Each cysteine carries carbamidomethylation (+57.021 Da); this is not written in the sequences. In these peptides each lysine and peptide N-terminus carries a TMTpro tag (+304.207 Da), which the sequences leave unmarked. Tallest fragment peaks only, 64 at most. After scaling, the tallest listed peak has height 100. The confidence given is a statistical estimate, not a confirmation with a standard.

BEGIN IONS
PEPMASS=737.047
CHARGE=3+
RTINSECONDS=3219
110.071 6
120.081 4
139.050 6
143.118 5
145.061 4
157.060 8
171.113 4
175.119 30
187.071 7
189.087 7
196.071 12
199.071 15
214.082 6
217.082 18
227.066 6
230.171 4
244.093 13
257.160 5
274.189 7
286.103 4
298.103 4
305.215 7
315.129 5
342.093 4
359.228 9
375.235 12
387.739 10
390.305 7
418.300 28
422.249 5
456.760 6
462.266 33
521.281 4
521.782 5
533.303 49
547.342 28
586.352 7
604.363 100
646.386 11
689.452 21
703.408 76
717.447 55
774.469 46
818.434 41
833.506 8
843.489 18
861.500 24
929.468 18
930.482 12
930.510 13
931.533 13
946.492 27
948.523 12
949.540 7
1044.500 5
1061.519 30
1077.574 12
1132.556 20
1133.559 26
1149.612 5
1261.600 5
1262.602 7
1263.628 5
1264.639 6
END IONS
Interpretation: LEGLGSSEADQDGLASTVR, probability 0.99
Modified residues: only the fixed ones
Formula: C85[13C]7H154N24[15N]2O36
Calculated mass: 2208.1195 Da
Bond coverage: 18 of 18
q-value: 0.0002
Species: Homo sapiens
Order not fixed by the main ion series: none
Fragment ions:
* 143.118 = internal-GL-CO
* 145.061 = internal-GS
* 171.113 = internal-GL
* 175.119 = y1
* 187.071 = internal-EG
* 189.087 = internal-ST
* 199.071 = internal-SE-H2O
* 217.082 = internal-SE
* 244.093 = internal-DQ
* 257.160 = y2-NH3
* 274.189 = y2
* 305.215 = cleaved tag
* 315.129 = internal-ADQ
* 375.235 = y3
* 390.305 = a1
* 418.300 = b1
* 462.266 = y4
* 533.303 = y5
* 547.342 = b2
* 586.352 = b3-H2O
* 604.363 = b3
* 646.386 = y6
* 689.452 = a4
* 703.408 = y7
* 717.447 = b4
* 774.469 = b5
* 818.434 = y8
* 833.506 = a6
* 843.489 = b6-H2O
* 861.500 = b6
* 929.468 = y9-NH3
* 930.510 = b7-H2O
* 946.492 = y9
* 948.523 = b7
* 1044.500 = y10-NH3
* 1061.519 = y10
* 1077.574 = b8
* 1132.556 = y11
* 1133.559 = y11 13C
* 1261.600 = y12
* 1262.602 = y12 13C
* 1263.628 = b10
* 1264.639 = b10 13C

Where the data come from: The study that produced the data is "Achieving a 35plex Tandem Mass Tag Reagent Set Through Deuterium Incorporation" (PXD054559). Sample from Homo sapiens. Digestion: trypsin. How were the ions fragmented? By HCD.